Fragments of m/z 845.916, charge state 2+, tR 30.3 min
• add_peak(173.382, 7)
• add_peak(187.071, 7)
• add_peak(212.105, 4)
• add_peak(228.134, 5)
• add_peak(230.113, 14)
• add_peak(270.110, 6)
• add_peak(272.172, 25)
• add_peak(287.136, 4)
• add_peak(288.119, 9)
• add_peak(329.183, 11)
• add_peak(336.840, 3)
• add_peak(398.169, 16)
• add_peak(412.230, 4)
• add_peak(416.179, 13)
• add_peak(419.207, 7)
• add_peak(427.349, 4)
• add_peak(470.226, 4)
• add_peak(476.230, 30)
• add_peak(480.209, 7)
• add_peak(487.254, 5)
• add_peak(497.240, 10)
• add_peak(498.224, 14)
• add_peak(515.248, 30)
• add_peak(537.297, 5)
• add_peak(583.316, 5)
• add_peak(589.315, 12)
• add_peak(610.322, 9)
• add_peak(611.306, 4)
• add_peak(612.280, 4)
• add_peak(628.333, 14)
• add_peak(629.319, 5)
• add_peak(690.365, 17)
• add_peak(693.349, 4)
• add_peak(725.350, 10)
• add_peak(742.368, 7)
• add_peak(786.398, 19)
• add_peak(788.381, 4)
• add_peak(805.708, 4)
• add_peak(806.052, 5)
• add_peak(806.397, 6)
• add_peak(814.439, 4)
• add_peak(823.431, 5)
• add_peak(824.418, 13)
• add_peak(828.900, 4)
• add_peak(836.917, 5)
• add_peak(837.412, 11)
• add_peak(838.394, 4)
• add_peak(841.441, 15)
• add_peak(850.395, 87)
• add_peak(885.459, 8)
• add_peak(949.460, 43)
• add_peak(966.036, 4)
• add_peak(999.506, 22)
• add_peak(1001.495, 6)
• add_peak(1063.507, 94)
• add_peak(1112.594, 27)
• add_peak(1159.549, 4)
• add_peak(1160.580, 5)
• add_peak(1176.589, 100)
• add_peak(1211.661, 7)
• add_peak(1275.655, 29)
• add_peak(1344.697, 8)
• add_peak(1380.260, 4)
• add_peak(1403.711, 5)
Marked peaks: 272.172 -> y2 +PR, 419.207 -> y3 +M[+15.9949], 476.230 -> y4 +G, 589.315 -> y5 +L, 690.365 -> y6 +T, 850.395 -> y7 +C[+57.0215], 949.460 -> y8 +V, 1063.507 -> y9 +N, 1176.589 -> y10 +L, 1275.655 -> y11 +V, 1403.711 -> y12 +Q, 187.071 -> b2 +GE, 288.119 -> b3 +T, 416.179 -> b4 +Q, 515.248 -> b5 +V, 628.333 -> b6 +L, 742.368 -> b7 +N, 841.441 -> b8 +V, 412.230 -> y4-CH4SO, 786.398 -> y7-CH4SO, 885.459 -> y8-CH4SO, 999.506 -> y9-CH4SO, 1112.594 -> y10-CH4SO, 1159.549 -> y10-NH3, 1211.661 -> y11-CH4SO, 629.319 -> y11-H2O(2+), 693.349 -> y12-H2O(2+), 270.110 -> b3-H2O, 398.169 -> b4-H2O, 497.240 -> b5-H2O, 498.224 -> b5-NH3, 610.322 -> b6-H2O, 611.306 -> b6-NH3, 725.350 -> b7-NH3, 823.431 -> b8-H2O, 824.418 -> b8-NH3, 487.254 -> a5, 836.917 -> prec-H2O(2+), 837.412 -> prec-NH3(2+), 212.105 -> TQ-H2O internal, 228.134 -> QV internal, 230.113 -> TQ internal, 329.183 -> TQV internal
Call: GETQVLNVC[+57.0215]TLGM[+15.9949]PR
Match confidence: secure
Modified residues: carbamidomethylation on C9 and oxidation on M13
Calculated mass: 1689.8178 Da
Explained intensity: 89%
Bond coverage: 12 of 14
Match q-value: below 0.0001
Protein match: Polyribonucleotide nucleotidyltransferase (pnp, A0A0D8FYI0)
Residues: 367-381

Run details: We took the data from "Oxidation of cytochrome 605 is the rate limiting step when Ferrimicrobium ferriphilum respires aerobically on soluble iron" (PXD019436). The sample is from Ferrimicrobium acidiphilum DSM 19497. Experimental condition: strain: DSM 19497; material: cells. Digest: trypsin. Which instrument and fragmentation? Orbitrap Fusion and HCD.